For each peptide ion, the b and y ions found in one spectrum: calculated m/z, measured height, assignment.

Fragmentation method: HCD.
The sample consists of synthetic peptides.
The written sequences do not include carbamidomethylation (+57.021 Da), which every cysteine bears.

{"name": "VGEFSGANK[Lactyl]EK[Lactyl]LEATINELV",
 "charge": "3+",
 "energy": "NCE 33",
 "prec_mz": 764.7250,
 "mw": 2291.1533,
 "productMz": [286.140,1091.500,231.170,157.097,118.086,646.312,962.458,648.299,853.418,433.208,1404.701,767.375],
 "int": [1000,712,597,570,492,407,360,358,343,302,302,299],
 "ann": ["b3","b10","y2","b2","y1","b11^2+","b9","b7","b15^2+","b4","b12","b13^2+"]}

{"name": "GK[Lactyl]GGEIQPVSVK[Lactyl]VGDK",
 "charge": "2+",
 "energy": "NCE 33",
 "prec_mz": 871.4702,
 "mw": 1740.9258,
 "productMz": [1000.567,618.346,804.446,258.145,1128.626,1484.796,1241.710,319.161,418.230,315.166,501.230,717.414,614.314,742.373,1427.774,903.515,147.113,372.188,1370.753,938.494,714.391,500.787,262.140,1124.595,839.426],
 "int": [1000,227,219,203,173,172,156,154,136,106,96,78,66,56,49,46,44,39,31,19,15,14,13,8,6],
 "ann": ["y9","y5","y7","b2","y10","y14","y11","y3","y4","b3","b5","y6","b6","b7","y13","y8","y1","b4","y12","b9","y13^2+","y9^2+","y2","b11","b8"]}

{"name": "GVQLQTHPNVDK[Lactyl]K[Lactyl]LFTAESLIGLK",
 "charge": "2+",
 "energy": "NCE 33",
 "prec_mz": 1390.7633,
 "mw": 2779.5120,
 "productMz": [317.218,285.156,430.302,764.405,147.113,1589.828,630.419,931.546,398.240,1078.614,1389.712,1074.569,1189.596,795.418,851.960,157.097,1702.912,543.386,260.197,627.346,1191.698,1591.931,830.498,759.461,976.018,1077.594,1009.064,925.494,1849.981],
 "int": [1000,913,659,626,483,476,430,325,313,299,297,271,261,256,255,243,241,240,222,188,188,187,180,175,143,135,127,125,123],
 "ann": ["y3","b3","y4","b7","y1","b13","y6","y9","b4","y10","b12","b10","b11","b13^2+","b14^2+","b2","b14","y5","y2","b6","y11","y13","y8","y7","b16^2+","y18^2+","y17^2+","b15^2+","b15"]}

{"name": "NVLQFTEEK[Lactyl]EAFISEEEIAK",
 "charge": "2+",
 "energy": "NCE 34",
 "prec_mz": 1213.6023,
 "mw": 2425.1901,
 "productMz": [214.119,805.394,327.203,1136.583,1465.742,147.113],
 "int": [1000,733,583,412,381,276],
 "ann": ["b2","y7","b3","y10","y12","y1"]}

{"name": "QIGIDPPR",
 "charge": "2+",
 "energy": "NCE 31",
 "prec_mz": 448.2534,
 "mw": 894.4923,
 "productMz": [369.224,654.357,175.119,484.251,624.335,242.150,299.171,767.441,597.336,527.282,242.629],
 "int": [1000,223,197,137,46,43,30,20,9,9,5],
 "ann": ["y3","y6","y1","y4","b6","b2","b3","y7","y5","b5","y4^2+"]}

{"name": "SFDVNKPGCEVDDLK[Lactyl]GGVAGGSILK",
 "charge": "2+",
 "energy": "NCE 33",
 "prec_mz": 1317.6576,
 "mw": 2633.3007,
 "productMz": [350.135,858.504,574.356,235.108,645.393,260.197,449.203,1058.620,1171.704,563.246,801.483,147.113,460.313,517.334,373.281,1286.731,691.341,788.394],
 "int": [1000,329,246,224,223,217,151,143,140,108,103,94,85,82,77,75,67,58],
 "ann": ["b3","y10","y6","b2","y7","y2","b4","y11","y12","b5","y9","y1","y4","y5","y3","y13","b6","b7"]}

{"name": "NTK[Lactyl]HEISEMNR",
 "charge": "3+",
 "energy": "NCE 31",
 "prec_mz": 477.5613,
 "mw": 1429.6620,
 "productMz": [636.277,175.119,420.202,608.293,878.404,682.315,216.098,749.361,289.162,658.817,508.235,398.203,441.719,1015.463,210.605,318.642,275.126,795.400],
 "int": [1000,712,483,256,234,199,196,179,178,122,99,49,42,40,39,28,23,21],
 "ann": ["y5","y1","y3","y9^2+","y7","b5","b2","y6","y2","y10^2+","y8^2+","b6^2+","b7^2+","y8","y3^2+","y5^2+","y4^2+","b6"]}

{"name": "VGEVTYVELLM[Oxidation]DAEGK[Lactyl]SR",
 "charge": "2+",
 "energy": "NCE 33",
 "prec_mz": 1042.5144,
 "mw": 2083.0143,
 "productMz": [286.140,719.368,1336.641,519.289,981.431,834.395,1094.515,1435.710,1436.698,1207.599,175.119,262.151,157.097,1598.773,649.319,648.331,385.208,1699.821,462.267,486.256,748.388,877.430,604.303,990.514],
 "int": [1000,730,633,542,468,438,436,359,346,311,294,287,257,220,197,193,189,142,84,81,63,61,59,45],
 "ann": ["b3","y6","y11","y4","y8","y7","y9","y12","b13","y10","y1","y2","b2","y13","b6","y5","b4","y14","y3","b5","b7","b8","y10^2+","b9"]}

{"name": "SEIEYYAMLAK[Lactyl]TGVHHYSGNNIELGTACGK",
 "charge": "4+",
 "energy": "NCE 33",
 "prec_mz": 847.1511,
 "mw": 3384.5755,
 "productMz": [217.082,330.166,459.209,147.113,593.271,204.134,976.465,1219.558,1233.589,622.272,1108.032,536.250,1019.480,810.875],
 "int": [1000,224,151,131,108,84,78,71,51,39,35,33,31,25],
 "ann": ["b2","b3","b4","y1","y6","y2","y26^3+","b21^2+","y12","b5","y20^2+","y5","y27^3+","y15^2+"]}

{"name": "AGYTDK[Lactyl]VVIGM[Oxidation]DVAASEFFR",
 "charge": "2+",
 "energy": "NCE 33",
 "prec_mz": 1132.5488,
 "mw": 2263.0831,
 "productMz": [926.473,1245.557,175.119,827.405,807.388,469.256,708.320,685.330,756.367,1358.641,1457.709,1041.500,292.129,393.177,508.204,598.298,906.457,790.387,322.187,1076.562,1556.778],
 "int": [1000,752,625,594,435,428,425,368,361,349,332,283,282,230,228,199,168,166,99,98,85],
 "ann": ["y8","y11","y1","y7","b7","y3","b6","y5","y6","y12","y13","y9","b3","b4","b5","y4","b8","b15^2+","y2","b10","y14"]}

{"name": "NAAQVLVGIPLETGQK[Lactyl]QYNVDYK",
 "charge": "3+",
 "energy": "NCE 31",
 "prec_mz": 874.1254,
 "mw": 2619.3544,
 "productMz": [310.176,186.087,425.203,147.113,877.933,484.251,257.124,385.183,929.436,801.378,696.404,753.425,1415.680,638.314,1129.552,597.336,1314.632,866.509,524.271,1754.859,565.280,829.407,1657.807,465.222,992.031,772.865,1257.611],
 "int": [1000,928,713,635,611,572,496,495,374,374,367,351,334,325,315,253,209,152,132,126,114,72,68,26,15,13,13],
 "ann": ["y2","b2","y3","y1","y14^2+","b5","b3","b4","y7","y6","b7","b8","y11","y5","y8","b6","y10","b9","y4","y14","y8^2+","y13^2+","y13","y7^2+","b18^2+","y12^2+","y9"]}

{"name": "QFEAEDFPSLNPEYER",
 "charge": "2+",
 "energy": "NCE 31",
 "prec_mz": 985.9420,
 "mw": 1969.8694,
 "productMz": [1104.532,405.177,693.320,175.119,1007.479,1251.600,276.134,605.257,807.363,1566.707,1495.670,467.225,304.162,552.770,1366.627,867.352,1695.750,920.447,964.405],
 "int": [1000,516,426,326,251,248,224,166,137,122,102,98,94,89,70,55,42,39,25],
 "ann": ["y9","b3","y5","y1","y8","y10","b2","b5","y6","y13","y12","y3","y2","y9^2+","y11","b7","y14","y7","b8"]}

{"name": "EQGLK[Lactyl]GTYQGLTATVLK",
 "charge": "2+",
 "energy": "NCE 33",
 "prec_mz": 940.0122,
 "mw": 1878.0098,
 "productMz": [1251.694,1451.810,802.503,1093.625,632.398,260.197,315.130,147.113,1194.673,531.350,460.313,930.562,1621.916,258.108,359.265,428.214,745.482,628.330,726.409,1134.543,1247.627],
 "int": [1000,372,370,324,292,241,218,200,184,182,176,157,135,125,100,85,63,49,36,27,22],
 "ann": ["y12","y13","y8","y10","y6","y2","b3","y1","y11","y5","y4","y9","y15","b2","y3","b4","y7","b5","y13^2+","b10","b11"]}

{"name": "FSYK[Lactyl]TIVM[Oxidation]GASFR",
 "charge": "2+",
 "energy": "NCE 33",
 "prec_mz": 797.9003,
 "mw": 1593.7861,
 "productMz": [997.514,783.382,896.466,537.278,684.313,1197.630,409.219,175.119,235.108,322.187,1360.693,598.287,480.257,699.335,599.318,392.195,398.171,1447.725,680.850],
 "int": [1000,568,455,399,381,268,198,130,128,68,63,49,48,47,40,29,29,17,11],
 "ann": ["y9","y7","y8","y5","y6","y10","y3","y1","b2","y2","y11","b4","y4","b5","y10^2+","y7^2+","b3","y12","y11^2+"]}